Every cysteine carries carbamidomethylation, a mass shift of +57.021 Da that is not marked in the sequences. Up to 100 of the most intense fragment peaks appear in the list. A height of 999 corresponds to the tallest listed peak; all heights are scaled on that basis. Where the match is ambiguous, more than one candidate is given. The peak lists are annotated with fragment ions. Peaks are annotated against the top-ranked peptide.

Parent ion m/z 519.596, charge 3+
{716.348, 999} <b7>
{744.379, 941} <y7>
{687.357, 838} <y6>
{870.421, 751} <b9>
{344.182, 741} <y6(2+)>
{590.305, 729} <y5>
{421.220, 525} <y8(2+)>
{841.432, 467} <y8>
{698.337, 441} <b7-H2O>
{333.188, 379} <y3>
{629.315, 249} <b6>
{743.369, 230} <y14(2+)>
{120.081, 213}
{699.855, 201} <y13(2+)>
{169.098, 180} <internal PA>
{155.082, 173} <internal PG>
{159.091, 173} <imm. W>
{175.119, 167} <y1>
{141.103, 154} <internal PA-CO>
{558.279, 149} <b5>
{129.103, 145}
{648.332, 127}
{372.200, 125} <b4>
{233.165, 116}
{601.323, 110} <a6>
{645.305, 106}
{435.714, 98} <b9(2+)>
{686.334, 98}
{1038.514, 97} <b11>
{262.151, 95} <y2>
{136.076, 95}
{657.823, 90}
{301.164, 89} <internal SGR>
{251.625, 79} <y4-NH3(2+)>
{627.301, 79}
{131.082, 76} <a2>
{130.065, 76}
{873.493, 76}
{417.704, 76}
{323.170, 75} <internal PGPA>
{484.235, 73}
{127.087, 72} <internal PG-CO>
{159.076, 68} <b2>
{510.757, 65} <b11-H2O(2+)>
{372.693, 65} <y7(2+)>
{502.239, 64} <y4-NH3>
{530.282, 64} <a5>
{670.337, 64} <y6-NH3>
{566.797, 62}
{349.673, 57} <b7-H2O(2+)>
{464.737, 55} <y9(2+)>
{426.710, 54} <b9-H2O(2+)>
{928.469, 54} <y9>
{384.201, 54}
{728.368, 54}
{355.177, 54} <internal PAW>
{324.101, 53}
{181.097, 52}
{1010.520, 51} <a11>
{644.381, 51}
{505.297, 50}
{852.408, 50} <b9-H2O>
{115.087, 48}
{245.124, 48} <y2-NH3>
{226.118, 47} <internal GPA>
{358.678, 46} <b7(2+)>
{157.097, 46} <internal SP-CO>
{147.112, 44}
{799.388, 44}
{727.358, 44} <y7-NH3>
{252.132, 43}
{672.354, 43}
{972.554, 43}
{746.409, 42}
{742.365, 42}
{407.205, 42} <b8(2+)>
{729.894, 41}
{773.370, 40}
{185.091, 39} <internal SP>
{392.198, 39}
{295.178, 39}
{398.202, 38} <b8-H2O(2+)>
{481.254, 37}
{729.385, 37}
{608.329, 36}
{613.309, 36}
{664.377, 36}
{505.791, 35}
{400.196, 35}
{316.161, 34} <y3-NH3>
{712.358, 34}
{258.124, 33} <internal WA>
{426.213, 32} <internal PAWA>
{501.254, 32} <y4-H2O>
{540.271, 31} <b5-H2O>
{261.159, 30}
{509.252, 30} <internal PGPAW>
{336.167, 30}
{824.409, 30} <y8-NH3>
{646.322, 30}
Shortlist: {"ASGRWASPGPAWASR": 0.99}
Mods: none
Chemical formula: C69H101N23O19
Matched intensity: 80%
Backbone bonds with an ion: 13 of 14
Order taken from the database: G3-R4

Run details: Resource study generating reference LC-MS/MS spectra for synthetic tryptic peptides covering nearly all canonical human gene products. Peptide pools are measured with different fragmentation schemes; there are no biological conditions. The sample: run type: standard. The spectra were recorded with HCD fragmentation. Origin: chemical peptide synthesis.